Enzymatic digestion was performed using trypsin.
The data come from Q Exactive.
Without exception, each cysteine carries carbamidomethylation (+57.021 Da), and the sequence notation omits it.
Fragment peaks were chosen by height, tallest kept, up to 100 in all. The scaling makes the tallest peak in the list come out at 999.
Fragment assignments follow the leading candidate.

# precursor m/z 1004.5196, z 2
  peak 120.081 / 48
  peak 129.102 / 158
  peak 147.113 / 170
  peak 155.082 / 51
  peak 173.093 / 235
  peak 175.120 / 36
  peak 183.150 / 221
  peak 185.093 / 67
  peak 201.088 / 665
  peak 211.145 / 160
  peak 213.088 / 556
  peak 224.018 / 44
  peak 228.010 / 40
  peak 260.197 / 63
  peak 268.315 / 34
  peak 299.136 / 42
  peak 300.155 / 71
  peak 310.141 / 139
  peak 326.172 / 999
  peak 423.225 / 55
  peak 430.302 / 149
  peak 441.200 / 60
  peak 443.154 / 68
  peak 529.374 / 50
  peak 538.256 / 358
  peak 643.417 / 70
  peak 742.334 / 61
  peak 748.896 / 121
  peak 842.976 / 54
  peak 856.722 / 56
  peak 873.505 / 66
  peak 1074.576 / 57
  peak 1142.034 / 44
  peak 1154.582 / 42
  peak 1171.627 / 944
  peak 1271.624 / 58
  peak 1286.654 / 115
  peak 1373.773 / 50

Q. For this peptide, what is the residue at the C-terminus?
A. That is lysine (K).

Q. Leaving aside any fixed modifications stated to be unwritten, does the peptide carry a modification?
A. No, none to report.

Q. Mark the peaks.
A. 147.113: y1 +K, 260.197: y2 +L, 430.302: y4 +GL, 529.374: y5 +V, 643.417: y6 +N, 873.505: y8 +TE, 1074.576: y10 +NS, 1171.627: y11 +P, 1286.654: y12 +D, 748.896: y14^2 +PL, 201.088: b2 +AE, 300.155: b3 +V, 129.102: y1-18, 173.093: a2, 183.150: internal-PL-28, 185.093: internal-PD-28, 211.145: internal-PL, 213.088: internal-PD, 299.136: internal-PNS, 310.141: internal-PDP, 326.172: internal-EVP, 423.225: internal-PDPL, 441.200: internal-EVPD

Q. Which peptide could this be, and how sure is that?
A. AEVPDPLDPNSTENVGLLK
Confidence: very strong, 99%

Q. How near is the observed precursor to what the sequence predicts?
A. m/z calculated: 1004.5153. Resulting error: +4.3 ppm.